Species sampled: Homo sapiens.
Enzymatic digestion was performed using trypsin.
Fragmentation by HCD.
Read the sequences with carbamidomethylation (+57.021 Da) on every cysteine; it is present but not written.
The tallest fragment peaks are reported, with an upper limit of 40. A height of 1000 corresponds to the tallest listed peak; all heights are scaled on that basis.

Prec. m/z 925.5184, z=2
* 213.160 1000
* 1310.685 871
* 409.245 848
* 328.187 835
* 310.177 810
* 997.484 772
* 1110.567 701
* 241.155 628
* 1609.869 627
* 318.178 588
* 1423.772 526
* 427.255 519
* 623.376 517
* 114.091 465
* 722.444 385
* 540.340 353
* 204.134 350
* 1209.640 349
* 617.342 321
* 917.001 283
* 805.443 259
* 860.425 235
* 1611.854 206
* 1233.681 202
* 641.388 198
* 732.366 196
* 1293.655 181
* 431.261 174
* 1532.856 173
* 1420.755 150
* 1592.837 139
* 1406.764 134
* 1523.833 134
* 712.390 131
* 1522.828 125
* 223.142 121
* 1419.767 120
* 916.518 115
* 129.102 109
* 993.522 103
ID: (ac)-VVSVLTVLHQDWLNGK (high, 99%)
Molecular formula: C85H136N22O24; Theoretical neutral mass: 1849.0098 Da; Precursor mass error: +6.7 ppm; Residues the ladder does not order: V1-V2, G15-K16
Marked peaks:
114.091: a1
129.102: y1-H2O
204.134: y2
213.160: a2
223.142: b2-H2O
241.155: b2
310.177: b3-H2O
318.178: y3
328.187: b3
409.245: b4-H2O
427.255: b4
431.261: y4
540.340: b5
617.342: y5
623.376: b6-H2O
641.388: b6
712.390: y12 2+
722.444: b7-H2O
732.366: y6
805.443: y14 2+
860.425: y7
917.001: precursor-NH3 2+
997.484: y8
1110.567: y9
1209.640: y10
1233.681: b11
1293.655: y11-NH3
1310.685: y11
1419.767: b12
1423.772: y12
1522.828: y13
1523.833: y13 isotope
1532.856: b13
1592.837: y14-NH3
1609.869: y14